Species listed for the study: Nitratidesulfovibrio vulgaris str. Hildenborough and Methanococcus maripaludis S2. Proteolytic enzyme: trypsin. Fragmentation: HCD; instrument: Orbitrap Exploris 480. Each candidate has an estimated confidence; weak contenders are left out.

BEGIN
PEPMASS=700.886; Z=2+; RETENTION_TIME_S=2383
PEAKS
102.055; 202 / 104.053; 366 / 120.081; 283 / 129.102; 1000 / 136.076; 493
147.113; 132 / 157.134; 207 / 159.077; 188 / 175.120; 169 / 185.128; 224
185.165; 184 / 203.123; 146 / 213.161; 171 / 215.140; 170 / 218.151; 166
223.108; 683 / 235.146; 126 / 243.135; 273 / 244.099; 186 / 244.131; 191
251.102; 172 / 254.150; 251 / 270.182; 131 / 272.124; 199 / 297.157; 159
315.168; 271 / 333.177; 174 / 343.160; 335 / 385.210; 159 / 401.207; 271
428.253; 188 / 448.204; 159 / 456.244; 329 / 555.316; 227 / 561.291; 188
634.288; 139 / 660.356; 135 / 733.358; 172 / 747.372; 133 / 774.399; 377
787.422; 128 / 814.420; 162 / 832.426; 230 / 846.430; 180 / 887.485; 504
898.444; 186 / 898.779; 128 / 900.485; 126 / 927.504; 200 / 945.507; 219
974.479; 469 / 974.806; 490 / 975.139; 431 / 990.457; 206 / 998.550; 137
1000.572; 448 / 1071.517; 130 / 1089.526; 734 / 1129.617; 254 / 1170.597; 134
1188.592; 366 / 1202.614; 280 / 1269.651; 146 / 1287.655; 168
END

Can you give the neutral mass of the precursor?
First m/z − 1.00728, then × 2: 1399.757 Da.

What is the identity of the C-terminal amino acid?
Lysine [K].

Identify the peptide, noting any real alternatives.
ASLEILNVLDN(+0.98)AK - 99%

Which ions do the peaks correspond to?
102.06 -> E immonium | 129.10 -> y1-H2O | 147.11 -> y1 | 159.08 -> b2 | 218.15 -> y2 | 254.15 -> b3-H2O | 315.17 -> y3-H2O | 333.18 -> y3 | 401.21 -> b4 | 448.20 -> y4 | 561.29 -> y5 | 660.36 -> y6 | 774.40 -> y7 | 887.49 -> y8 | 1000.57 -> y9 | 1129.62 -> y10

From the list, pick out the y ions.
y1, y2, y3, y4, y5, y6, y7, y8, y9 and y10.

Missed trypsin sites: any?
The peptide contains none.

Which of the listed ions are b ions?
b2 and b4.

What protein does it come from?
Large ribosomal subunit protein uL22 (rpl22, P62649, Methanococcus maripaludis), residues 86 to 98.